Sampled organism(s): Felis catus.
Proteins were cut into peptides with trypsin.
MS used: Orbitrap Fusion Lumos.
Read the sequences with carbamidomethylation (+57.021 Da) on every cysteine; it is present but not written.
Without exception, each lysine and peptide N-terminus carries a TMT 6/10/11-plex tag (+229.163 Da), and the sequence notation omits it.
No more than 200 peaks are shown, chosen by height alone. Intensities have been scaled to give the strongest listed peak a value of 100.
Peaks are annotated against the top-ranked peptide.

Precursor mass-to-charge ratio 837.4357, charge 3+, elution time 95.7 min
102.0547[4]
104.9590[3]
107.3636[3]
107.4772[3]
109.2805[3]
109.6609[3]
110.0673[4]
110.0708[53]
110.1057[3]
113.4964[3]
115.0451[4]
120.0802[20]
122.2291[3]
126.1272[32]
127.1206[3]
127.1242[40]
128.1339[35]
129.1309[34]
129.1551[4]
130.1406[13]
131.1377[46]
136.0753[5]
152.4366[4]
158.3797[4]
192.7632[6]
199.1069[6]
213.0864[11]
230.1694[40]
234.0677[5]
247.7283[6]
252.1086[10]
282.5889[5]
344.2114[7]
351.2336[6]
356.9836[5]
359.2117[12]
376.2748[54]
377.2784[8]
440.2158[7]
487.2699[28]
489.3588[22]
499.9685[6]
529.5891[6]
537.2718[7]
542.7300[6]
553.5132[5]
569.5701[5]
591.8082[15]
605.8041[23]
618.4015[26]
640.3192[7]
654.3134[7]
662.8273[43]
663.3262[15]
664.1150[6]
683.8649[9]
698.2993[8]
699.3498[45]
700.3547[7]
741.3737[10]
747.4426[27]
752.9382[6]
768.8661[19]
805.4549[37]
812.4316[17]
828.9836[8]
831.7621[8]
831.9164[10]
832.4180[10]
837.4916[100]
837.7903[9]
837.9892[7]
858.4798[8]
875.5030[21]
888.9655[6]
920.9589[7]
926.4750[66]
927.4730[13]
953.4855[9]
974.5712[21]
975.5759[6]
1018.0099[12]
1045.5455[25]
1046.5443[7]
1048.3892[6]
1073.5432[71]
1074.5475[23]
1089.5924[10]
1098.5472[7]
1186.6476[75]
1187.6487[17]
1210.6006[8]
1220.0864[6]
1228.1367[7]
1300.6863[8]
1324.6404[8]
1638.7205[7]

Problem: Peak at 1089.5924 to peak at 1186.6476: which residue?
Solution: The match is proline (P): gap 97.0552, residue mass 97.0528.

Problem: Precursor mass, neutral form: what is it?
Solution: The m/z less the proton mass (1.00728), all multiplied by 3, is 2509.285 Da.

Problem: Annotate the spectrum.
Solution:
mz,ion
376.2748,y1 +K
489.3588,y2 +I
618.4015,y3 +E
747.4426,y4 +E
875.5030,y5 +Q
974.5712,y6 +V
1089.5924,y7 +D
1186.6476,y8 +P
1300.6863,y9 +N
359.2117,b1 +E
487.2699,b2 +Q
699.3498,b4 +PD
812.4316,b5 +L
926.4750,b6 +N
1073.5432,b7 +F
1210.6006,b8 +H
605.8041,b8^2
1324.6404,b9 +N
662.8273,b9^2
768.8661,b11^2 +PD
858.4798,y5-NH3
654.3134,b9-NH3^2
1045.5455,a7
831.7621,parent-NH3^3
213.0864,int(PD)
252.1086,int(HN)
440.2158,int(PDLN)
698.2993,int(PDVQEE)
102.0547,immonium E
110.0708,immonium H
120.0802,immonium F
230.1694,tag ion
126.1272,reporter ion
127.1206,reporter ion
127.1242,reporter ion
128.1339,reporter ion
129.1309,reporter ion
130.1406,reporter ion
131.1377,reporter ion
377.2784,y1 13C
663.3262,b9^2 13C
700.3547,b4 13C
927.4730,b6 13C
975.5759,y6 13C
1046.5443,a7 13C
1074.5475,b7 13C
1187.6487,y8 13C

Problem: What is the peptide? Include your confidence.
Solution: EQPDLNFHNPDVQEEIK
Est. probability: 0.99

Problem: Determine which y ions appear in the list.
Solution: y1, y2, y3, y4, y5, y6, y7, y8 and y9.

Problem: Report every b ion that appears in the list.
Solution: b1, b2, b4, b5, b6, b7, b8, b9 and b11.

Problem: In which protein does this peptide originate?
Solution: Glycosyl hydrolase family 13 catalytic domain-containing protein (SLC3A1, A0ABI7XXP2), residues 277 to 293.